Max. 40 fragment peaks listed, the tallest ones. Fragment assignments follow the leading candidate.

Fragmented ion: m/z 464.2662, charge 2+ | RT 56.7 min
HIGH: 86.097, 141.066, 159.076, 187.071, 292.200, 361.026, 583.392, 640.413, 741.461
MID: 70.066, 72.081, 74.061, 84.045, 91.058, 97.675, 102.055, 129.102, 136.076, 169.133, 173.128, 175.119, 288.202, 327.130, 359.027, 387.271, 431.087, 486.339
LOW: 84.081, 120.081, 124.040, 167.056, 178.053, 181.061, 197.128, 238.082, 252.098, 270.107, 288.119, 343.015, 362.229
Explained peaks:
- 70.066: Imm-P
- 72.081: Imm-V
- 74.061: Imm-T
- 84.045: Imm-E-18
- 86.097: Imm-L/I
- 102.055: Imm-E
- 159.076: a2
- 169.133: internal PV-28
- 175.119: y1
- 187.071: b2
- 197.128: internal PV
- 270.107: b3-18
- 288.119: b3
- 288.202: y2
- 292.200: y5^2
- 327.130: b4-18
- 362.229: y7-18^2
- 387.271: y3
- 486.339: y4
- 583.392: y5
- 640.413: y6
- 741.461: y7
Putative peptide: GETGPVVLR (confidence 99%)
Modified residues: none | Calculated monoisotopic mass: 926.5185 Da | Precursor error: -0.7 ppm | Matched intensity: 72% | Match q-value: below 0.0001 | Neutral mass: 926.518 Da | Order not shown by the fragments: G1-E2

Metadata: Organisms in this study: Leishmania tarentolae and Trypanosoma cruzi cruzi. Digestion: trypsin. Precursors were fragmented using HCD; instrument: Q Exactive.